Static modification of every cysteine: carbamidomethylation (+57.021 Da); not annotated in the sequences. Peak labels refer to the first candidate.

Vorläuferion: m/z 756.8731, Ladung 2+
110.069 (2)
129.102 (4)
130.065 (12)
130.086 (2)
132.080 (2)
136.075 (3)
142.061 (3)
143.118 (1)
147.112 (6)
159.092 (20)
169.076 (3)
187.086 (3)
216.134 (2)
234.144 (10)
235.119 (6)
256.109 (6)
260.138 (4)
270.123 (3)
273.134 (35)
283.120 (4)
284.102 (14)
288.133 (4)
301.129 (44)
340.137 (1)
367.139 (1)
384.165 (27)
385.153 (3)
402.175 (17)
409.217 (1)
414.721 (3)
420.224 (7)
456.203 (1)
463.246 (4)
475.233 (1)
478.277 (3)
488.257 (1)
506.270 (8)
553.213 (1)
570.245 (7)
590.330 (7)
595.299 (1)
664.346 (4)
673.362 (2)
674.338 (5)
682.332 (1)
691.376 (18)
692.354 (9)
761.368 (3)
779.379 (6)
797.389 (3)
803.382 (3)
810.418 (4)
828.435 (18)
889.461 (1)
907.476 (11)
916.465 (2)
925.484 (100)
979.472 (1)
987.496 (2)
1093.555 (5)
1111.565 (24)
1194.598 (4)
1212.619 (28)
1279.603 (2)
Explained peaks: {"147.112": "y1 +K", "234.144": "y2 +S", "420.224": "y3 +W", "590.330": "y5 +GL", "691.376": "y6 +T", "828.435": "y7 +H", "414.721": "y7++", "925.484": "y8 +P", "463.246": "y8++", "1111.565": "y9 +W", "1212.619": "y10 +T", "301.129": "b2 +NW", "402.175": "b3 +T", "1279.603": "b10", "129.102": "y1-H2O", "130.086": "y1-NH3", "216.134": "y2-H2O", "673.362": "y6-H2O", "810.418": "y7-H2O", "907.476": "y8-H2O", "1093.555": "y9-H2O", "1194.598": "y10-H2O", "283.120": "b2-H2O", "284.102": "b2-NH3", "384.165": "b3-H2O", "385.153": "b3-NH3", "570.245": "b4-H2O", "273.134": "a2", "235.119": "internal-PH", "260.138": "internal-WT-CO", "270.123": "internal-WT-H2O", "288.133": "internal-WT", "409.217": "internal-HTGL", "506.270": "internal-PHTGL", "692.354": "internal-PHTGLW", "110.069": "immonium H", "159.092": "immonium W"}
Top candidate: NWTWPHTGLWSK, probability 99%
Bond coverage: 9 of 11; Protein: Phosphoketolase (SMACR_06396, A0A8S8ZI62); Taxon: Sordaria macrospora; Measured neutral mass: 1511.732 Da

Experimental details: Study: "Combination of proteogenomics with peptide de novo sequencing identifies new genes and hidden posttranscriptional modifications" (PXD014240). Source species: Sordaria macrospora. Conditions of this sample: strain: R19027 (wild type); genotype: wild type; genome: PRJNA391581; material: mycelium; time: 7 days; medium: BMM liquid medium; method: trypsin digestion, pH 8. The proteins were cleaved with trypsin.